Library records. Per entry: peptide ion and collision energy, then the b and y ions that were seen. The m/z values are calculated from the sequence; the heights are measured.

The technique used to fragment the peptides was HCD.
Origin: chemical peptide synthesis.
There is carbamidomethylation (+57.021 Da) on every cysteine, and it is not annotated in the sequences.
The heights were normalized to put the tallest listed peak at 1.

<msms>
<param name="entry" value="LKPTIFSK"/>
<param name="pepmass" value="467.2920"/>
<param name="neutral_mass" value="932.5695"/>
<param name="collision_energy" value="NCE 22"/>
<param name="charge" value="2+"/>
<mz_values>147.113 234.145 242.186 346.703 381.213 410.750 494.297 553.371 595.345 692.398 700.439 787.471 820.493</mz_values>
<intensity_values>0.007 0.005 0.334 0.062 0.009 0.043 0.006 0.002 0.007 1.000 0.002 0.003 0.004</intensity_values>
<ann>"y1+" "y2+" "b2+" "y6++" "y3+" "y7++" "y4+" "b5+" "y5+" "y6+" "b6+" "b7+" "y7+"</ann>
</msms>

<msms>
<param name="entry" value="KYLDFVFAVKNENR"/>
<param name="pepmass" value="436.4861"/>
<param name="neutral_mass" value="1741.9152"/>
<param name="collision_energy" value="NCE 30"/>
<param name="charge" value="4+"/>
<mz_values>175.119 289.162 292.166 326.510 330.675 380.209 405.250 415.728 418.204 457.245 489.262 520.277 532.247 538.796 660.342 667.345 759.411 766.413 830.448</mz_values>
<intensity_values>0.082 0.124 0.017 0.044 0.268 0.323 0.078 0.463 0.064 0.010 1.000 0.202 0.432 0.064 0.436 0.504 0.198 0.101 0.057</intensity_values>
<ann>"y1+" "y2+" "b2+" "y8+++" "y5++" "y6++" "b3+" "y7++" "y3+" "b7++" "y8++" "b4+" "y4+" "y9++" "y5+" "b5+" "y6+" "b6+" "y7+"</ann>
</msms>

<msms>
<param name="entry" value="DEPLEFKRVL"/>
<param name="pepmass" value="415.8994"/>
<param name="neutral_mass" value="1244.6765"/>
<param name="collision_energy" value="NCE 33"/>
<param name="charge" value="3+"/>
<mz_values>132.102 231.170 245.077 331.721 387.271 396.242 452.784 501.311 515.366 662.435 791.477 904.561</mz_values>
<intensity_values>0.533 0.017 0.286 0.196 0.087 0.154 0.409 1.000 0.146 0.379 0.614 0.260</intensity_values>
<ann>"y1+" "y2+" "b2+" "y5++" "y3+" "y6++" "y7++" "y8++" "y4+" "y5+" "y6+" "y7+"</ann>
</msms>

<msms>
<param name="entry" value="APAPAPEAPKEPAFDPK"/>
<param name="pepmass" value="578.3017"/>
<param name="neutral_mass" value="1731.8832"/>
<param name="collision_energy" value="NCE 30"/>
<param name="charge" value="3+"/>
<mz_values>147.113 169.097 240.134 244.166 337.187 359.193 408.224 506.261 514.774 550.293 578.803 634.320 663.340 674.351 698.859 705.357 745.370 747.385 782.904 803.393 1028.541 1059.547</mz_values>
<intensity_values>0.079 0.497 0.232 1.000 0.053 0.021 0.035 0.023 0.033 0.030 0.362 0.061 0.356 0.109 0.077 0.038 0.079 0.488 0.261 0.029 0.076 0.027</intensity_values>
<ann>"y1+" "b2+" "b3+" "y2+" "b4+" "y3+" "b5+" "y4+" "y9++" "y10++" "b12++" "b7+" "y12++" "y6+" "y13++" "b8+" "b15++" "y14++" "y15++" "y7+" "y9+" "b11+"</ann>
</msms>

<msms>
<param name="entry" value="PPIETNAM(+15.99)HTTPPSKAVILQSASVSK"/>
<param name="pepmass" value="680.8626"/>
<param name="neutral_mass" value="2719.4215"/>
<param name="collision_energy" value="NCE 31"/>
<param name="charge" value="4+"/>
<mz_values>147.113 195.113 234.145 410.232 420.245 491.282 504.234 554.758 563.947 578.314 596.970 605.282 652.330 706.373 723.367 745.851 756.443 809.898 819.457 845.417 870.403 932.541 1209.557</mz_values>
<intensity_values>0.544 0.116 0.414 0.310 0.224 0.288 0.236 0.381 0.323 0.633 0.145 0.321 0.190 0.889 0.375 0.394 0.879 0.216 1.000 0.314 0.276 0.731 0.228</intensity_values>
<ann>"y1+" "b2+" "y2+" "y8++" "y4+" "y5+" "b9++" "b10++" "b16+++" "y6+" "b17+++" "b11++" "b6+" "y7+" "b7+" "b14++" "y15++" "b15++" "y8+" "b16++" "b8+" "y9+" "b11+"</ann>
</msms>

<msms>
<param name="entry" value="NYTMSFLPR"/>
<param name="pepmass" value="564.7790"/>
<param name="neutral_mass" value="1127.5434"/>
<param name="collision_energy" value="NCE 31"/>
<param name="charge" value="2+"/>
<mz_values>175.119 272.172 278.114 375.702 379.161 385.256 507.758 510.202 532.324 597.234 619.356 750.397 851.444 1014.508</mz_values>
<intensity_values>0.035 0.196 0.296 0.006 0.105 0.101 0.003 0.002 0.155 0.003 0.474 0.521 1.000 0.020</intensity_values>
<ann>"y1+" "y2+" "b2+" "y6++" "b3+" "y3+" "y8++" "b4+" "y4+" "b5+" "y5+" "y6+" "y7+" "y8+"</ann>
</msms>

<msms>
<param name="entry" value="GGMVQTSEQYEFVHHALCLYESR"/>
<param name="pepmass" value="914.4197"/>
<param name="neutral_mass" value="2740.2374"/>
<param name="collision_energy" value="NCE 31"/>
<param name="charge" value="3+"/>
<mz_values>115.050 175.119 246.091 262.151 345.159 391.194 473.218 554.257 574.779 643.309 667.341 766.377 827.372 830.899 912.430 940.456 976.460 1011.493 1040.981 1084.497 1135.021 1148.552 1199.050 1285.611 1384.679 1823.853</mz_values>
<intensity_values>0.018 0.180 1.000 0.329 0.370 0.112 0.070 0.099 0.217 0.292 0.053 0.195 0.308 0.106 0.234 0.277 0.262 0.620 0.218 0.637 0.747 0.684 0.281 0.556 0.191 0.071</intensity_values>
<ann>"b2+" "y1+" "b3+" "y2+" "b4+" "y3+" "b5+" "y4+" "y9++" "y10++" "y5+" "y12++" "y6+" "y13++" "y14++" "y7+" "y15++" "y8+" "y16++" "y17++" "y18++" "y9+" "y19++" "y10+" "y11+" "y14+"</ann>
</msms>

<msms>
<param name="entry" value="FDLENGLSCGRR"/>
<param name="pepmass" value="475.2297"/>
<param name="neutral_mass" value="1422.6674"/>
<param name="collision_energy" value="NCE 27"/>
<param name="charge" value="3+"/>
<mz_values>175.119 263.103 274.640 318.156 374.698 376.187 403.208 460.230 505.229 524.751 548.272 581.293 635.304 638.807</mz_values>
<intensity_values>0.019 0.168 0.002 0.014 0.008 0.020 0.066 0.307 0.006 0.392 0.002 1.000 0.004 0.715</intensity_values>
<ann>"y1+" "b2+" "y4++" "y5++" "y6++" "b3+" "y7++" "y8++" "b4+" "y9++" "y4+" "y10++" "y5+" "y11++"</ann>
</msms>